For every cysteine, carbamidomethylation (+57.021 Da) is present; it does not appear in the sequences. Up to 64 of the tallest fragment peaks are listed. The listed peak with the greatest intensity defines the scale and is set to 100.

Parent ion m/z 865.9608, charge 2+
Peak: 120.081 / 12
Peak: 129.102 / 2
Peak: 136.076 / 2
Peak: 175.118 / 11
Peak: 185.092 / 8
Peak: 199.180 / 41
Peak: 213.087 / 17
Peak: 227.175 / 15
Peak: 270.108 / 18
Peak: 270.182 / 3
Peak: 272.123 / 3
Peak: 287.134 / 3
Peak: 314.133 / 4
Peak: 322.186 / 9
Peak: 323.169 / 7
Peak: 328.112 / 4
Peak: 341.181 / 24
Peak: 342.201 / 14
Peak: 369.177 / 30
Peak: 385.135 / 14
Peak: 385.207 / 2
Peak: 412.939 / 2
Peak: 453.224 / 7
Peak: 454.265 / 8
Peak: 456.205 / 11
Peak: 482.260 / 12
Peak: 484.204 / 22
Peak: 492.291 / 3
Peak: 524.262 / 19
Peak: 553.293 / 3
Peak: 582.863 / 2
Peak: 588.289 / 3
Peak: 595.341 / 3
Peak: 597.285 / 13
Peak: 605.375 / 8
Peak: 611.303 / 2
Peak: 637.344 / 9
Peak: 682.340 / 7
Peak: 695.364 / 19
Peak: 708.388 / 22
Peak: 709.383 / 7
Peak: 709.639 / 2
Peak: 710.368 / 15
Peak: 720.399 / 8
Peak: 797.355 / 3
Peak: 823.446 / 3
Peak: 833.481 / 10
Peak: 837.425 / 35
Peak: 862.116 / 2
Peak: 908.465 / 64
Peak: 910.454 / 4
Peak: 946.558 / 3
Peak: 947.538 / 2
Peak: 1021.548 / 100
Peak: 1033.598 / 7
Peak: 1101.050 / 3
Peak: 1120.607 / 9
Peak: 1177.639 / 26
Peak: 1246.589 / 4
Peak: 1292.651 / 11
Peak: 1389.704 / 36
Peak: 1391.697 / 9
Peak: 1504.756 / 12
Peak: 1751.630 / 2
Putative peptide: ILDPDGVLAEALAMFR, very strong, 99%
Calculated monoisotopic mass: 1729.9073 Da | Matched intensity: 77% | Bond coverage: 14 of 15 | From protein: MORN repeat-containing protein 3 (MORN3, Q6PF18) | Protein positions: 219-234 | Taxon: Homo sapiens
Marked peaks: {"175.12": "y1", "322.19": "y2", "453.22": "y3", "524.26": "y4", "637.34": "y5", "708.39": "y6", "837.43": "y7", "908.47": "y8", "1021.55": "y9", "1120.61": "y10", "1177.64": "y11", "1292.65": "y12", "1389.70": "y13", "695.36": "y13²⁺", "1504.76": "y14", "227.18": "b2", "342.20": "b3", "611.30": "b6", "710.37": "b7", "823.45": "b8", "1391.70": "b14-H2O", "199.18": "a2", "185.09": "internal DP-CO", "213.09": "internal DP", "270.11": "internal PDG", "270.18": "internal GVL", "272.12": "internal DGV", "328.11": "internal DPD", "369.18": "internal PDGV", "385.14": "internal DPDG", "385.21": "internal DGVL", "482.26": "internal PDGVL", "553.29": "internal PDGVLA", "120.08": "immonium F"}

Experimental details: In terms of species, the sample is from Homo sapiens. Conditions of this sample: material: ejaculated spermatozoa. The digestion used trypsin. Precursors were fragmented using HCD.